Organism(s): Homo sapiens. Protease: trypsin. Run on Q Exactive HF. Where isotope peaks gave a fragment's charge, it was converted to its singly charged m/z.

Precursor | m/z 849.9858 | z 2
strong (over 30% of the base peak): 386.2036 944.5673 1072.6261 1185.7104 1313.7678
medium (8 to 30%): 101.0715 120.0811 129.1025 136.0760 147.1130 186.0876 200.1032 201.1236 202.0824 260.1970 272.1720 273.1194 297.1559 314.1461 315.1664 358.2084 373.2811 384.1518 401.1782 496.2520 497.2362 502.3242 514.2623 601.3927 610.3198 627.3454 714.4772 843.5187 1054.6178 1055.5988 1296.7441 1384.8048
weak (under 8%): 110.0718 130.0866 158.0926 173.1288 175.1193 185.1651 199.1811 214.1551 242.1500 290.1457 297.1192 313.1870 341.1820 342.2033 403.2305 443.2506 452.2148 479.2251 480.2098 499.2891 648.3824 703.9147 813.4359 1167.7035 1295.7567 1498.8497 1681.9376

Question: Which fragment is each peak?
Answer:
* 147.1130 = y_1
* 260.1970 = y_2
* 373.2811 = y_3
* 502.3242 = y_4
* 601.3927 = y_5
* 714.4772 = y_6
* 843.5187 = y_7
* 944.5673 = y_8
* 1072.6261 = y_9
* 1185.7104 = y_10
* 1313.7678 = y_11
* 1384.8048 = y_12
* 1498.8497 = y_13
* 201.1236 = b_2
* 315.1664 = b_3
* 386.2036 = b_4
* 514.2623 = b_5
* 627.3454 = b_6
* 129.1025 = y_1-H2O
* 130.0866 = y_1-NH3
* 1054.6178 = y_9-H2O
* 1055.5988 = y_9-NH3
* 1167.7035 = y_10-H2O
* 1295.7567 = y_11-H2O
* 1296.7441 = y_11-NH3
* 648.3824 = y_11-H2O^2
* 297.1559 = b_3-H2O
* 496.2520 = b_5-H2O
* 497.2362 = b_5-NH3
* 610.3198 = b_6-NH3
* 173.1288 = a_2
* 358.2084 = a_4
* 158.0926 = NA-CO internal
* 186.0876 = NA internal
* 200.1032 = AQ internal
* 202.0824 = SN internal
* 214.1551 = QL-CO internal
* 242.1500 = QL internal
* 273.1194 = SNA internal
* 313.1870 = AQL internal
* 314.1461 = NAQ internal
* 342.2033 = ELV internal
* 401.1782 = SNAQ internal
* 443.2506 = TELV internal
* 101.0715 = Imm-Q

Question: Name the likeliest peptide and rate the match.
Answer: ISNAQLQTELVEILK
Estimated confidence: 99%
Alternative assignments: none

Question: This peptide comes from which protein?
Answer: Cullin-5 (CUL5, Q93034), residues 729 to 743.